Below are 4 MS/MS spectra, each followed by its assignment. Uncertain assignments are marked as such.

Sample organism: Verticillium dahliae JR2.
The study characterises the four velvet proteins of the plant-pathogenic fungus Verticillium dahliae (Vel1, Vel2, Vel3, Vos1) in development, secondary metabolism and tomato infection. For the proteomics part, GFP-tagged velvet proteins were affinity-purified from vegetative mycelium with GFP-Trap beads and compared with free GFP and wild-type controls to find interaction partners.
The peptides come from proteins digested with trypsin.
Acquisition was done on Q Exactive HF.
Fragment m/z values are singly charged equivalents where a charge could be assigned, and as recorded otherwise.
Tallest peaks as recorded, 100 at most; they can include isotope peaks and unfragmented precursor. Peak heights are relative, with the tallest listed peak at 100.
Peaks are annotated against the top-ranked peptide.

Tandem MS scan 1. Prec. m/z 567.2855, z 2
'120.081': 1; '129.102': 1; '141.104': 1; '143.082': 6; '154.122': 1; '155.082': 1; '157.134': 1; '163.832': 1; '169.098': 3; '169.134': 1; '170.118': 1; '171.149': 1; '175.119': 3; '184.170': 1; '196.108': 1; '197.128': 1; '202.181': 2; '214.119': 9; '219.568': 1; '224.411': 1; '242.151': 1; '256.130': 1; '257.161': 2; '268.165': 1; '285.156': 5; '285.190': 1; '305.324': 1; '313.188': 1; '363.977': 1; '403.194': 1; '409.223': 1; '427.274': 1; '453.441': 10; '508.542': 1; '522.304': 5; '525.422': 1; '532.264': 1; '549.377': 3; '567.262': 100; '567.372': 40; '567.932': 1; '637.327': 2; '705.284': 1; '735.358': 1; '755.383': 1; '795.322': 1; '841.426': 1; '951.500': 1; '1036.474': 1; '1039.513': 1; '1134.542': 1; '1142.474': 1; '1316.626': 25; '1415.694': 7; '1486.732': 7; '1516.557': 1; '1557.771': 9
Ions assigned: none made
Candidate sequences: no confident match

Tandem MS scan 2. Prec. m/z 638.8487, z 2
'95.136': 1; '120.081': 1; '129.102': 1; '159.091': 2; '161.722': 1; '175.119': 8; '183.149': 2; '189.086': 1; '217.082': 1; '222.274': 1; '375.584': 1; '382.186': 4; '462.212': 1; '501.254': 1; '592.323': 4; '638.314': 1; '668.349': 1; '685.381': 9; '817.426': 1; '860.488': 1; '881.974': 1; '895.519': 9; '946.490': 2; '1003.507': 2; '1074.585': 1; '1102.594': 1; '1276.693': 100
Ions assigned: none made
Candidate sequences: not identified

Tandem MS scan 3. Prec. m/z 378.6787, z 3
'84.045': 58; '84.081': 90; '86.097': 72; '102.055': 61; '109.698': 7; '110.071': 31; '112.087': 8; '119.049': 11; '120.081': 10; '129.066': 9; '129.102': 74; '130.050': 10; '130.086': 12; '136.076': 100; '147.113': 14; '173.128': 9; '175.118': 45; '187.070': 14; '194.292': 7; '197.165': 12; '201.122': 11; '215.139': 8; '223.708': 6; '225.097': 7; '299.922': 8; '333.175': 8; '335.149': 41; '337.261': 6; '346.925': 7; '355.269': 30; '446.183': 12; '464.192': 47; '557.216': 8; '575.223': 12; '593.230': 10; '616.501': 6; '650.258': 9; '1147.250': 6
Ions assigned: none made
Candidate sequences: not identified

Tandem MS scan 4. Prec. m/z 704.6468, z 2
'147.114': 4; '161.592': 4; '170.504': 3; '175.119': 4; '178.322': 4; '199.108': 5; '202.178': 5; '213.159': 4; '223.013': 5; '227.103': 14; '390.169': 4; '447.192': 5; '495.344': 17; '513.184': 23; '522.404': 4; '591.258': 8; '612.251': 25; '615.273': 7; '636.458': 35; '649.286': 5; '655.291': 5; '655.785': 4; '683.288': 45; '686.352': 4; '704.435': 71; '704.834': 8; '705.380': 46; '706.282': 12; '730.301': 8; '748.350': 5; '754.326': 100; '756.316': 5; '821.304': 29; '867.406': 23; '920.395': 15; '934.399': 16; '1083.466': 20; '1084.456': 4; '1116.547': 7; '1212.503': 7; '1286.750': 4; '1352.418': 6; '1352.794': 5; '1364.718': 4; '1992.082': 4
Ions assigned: none made
Candidate sequences: unassigned